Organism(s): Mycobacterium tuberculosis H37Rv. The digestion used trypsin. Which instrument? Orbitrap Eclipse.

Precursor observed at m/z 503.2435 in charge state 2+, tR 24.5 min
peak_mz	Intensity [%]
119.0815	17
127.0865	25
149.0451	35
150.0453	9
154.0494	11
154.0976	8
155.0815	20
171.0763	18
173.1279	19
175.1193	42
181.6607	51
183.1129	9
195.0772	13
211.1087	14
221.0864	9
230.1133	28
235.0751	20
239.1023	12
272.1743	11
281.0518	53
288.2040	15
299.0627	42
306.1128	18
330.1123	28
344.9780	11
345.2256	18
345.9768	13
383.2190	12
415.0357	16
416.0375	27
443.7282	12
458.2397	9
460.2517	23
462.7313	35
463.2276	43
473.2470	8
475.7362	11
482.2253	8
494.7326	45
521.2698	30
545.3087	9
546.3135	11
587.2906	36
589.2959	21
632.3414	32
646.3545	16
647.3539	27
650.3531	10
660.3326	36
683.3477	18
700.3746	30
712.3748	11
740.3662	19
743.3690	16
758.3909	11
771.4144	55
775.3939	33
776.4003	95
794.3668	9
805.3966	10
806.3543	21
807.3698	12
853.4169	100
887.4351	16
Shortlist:
  SM[+15.9949]AINGSGPR (confidence 0.99)
Modifications: oxidation on M2; Molecular formula: C39H68N14O15S; Calculated mass: 1004.4709 Da; Matched intensity: 20%; Cleavages seen: 6 of 9; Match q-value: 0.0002; Protein match: L-asparagine permease 2 (ansP2, P9WQM7); Location: 324-333; Organism: Mycobacterium tuberculosis; Residues the ladder does not order: S1-M2, G6-G8
What each peak is: 175.1193 -> y1 | 272.1743 -> y2 | 473.2470 -> y5 | 587.2906 -> y6 | 700.3746 -> y7 | 771.4144 -> y8 | 235.0751 -> b2 | 306.1128 -> b3 | 683.3477 -> y7-NH3 | 171.0763 -> b2-CH4SO | 494.7326 -> p-NH3++